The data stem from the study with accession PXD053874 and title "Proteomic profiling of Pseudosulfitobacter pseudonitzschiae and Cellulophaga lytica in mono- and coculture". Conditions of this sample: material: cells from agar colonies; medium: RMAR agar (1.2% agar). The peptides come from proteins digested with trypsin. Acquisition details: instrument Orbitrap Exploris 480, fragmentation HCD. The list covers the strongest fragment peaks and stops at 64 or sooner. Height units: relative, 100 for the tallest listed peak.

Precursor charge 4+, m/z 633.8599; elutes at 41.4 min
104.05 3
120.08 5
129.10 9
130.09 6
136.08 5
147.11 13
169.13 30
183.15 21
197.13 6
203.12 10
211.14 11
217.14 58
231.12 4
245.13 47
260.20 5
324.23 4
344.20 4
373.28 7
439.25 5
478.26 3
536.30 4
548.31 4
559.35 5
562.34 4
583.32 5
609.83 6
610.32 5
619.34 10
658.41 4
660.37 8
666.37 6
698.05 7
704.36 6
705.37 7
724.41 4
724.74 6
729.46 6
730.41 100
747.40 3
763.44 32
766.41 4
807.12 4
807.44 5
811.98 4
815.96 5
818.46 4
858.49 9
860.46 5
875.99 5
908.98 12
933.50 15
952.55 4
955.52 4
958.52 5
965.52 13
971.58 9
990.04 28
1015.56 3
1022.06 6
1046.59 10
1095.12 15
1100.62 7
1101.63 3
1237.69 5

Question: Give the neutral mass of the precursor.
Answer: It is 2531.410 Da, since (m/z − 1.00728) × 4 gives that value.

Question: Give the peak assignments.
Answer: 147.11 (y1 +K); 260.20 (y2 +I); 373.28 (y3 +L); 559.35 (y5 +AD); 658.41 (y6 +V); 729.46 (y7 +A); 858.49 (y8 +E); 971.58 (y9 +I); 1100.62 (y10 +E); 1237.69 (y11 +H); 619.34 (y11^2); 875.99 (y15^2); 933.50 (y16^2 +D); 990.04 (y17^2 +L); 660.37 (y17^3); 1046.59 (y18^2 +I); 698.05 (y18^3); 1095.12 (y19^2 +P); 730.41 (y19^3); 763.44 (y20^3 +V); 807.12 (y21^3 +M); 245.13 (b2 +IM); 344.20 (b3 +V); 129.10 (y1-18); 130.09 (y1-17); 217.14 (a2); 169.13 (VP-28 internal); 183.15 (PI-28 internal); 197.13 (VP internal); 203.12 (MV-28 internal); 211.14 (PI internal); 231.12 (MV internal); 324.23 (PIL internal); 439.25 (PILD internal); 104.05 (immonium M)

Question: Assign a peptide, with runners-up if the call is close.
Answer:
- IMVPILDEKQKHEIEAVADLIK [secure, 99%]

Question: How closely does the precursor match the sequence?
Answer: That is an error of +2.8 ppm, since the calculated m/z is 633.8581.

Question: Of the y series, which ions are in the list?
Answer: y1, y2, y3, y5, y6, y7, y8, y9, y10, y11, y15, y16, y17, y18, y19, y20 and y21.

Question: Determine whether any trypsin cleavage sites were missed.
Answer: Cleavage did not occur after K9 and K11; the total is 2.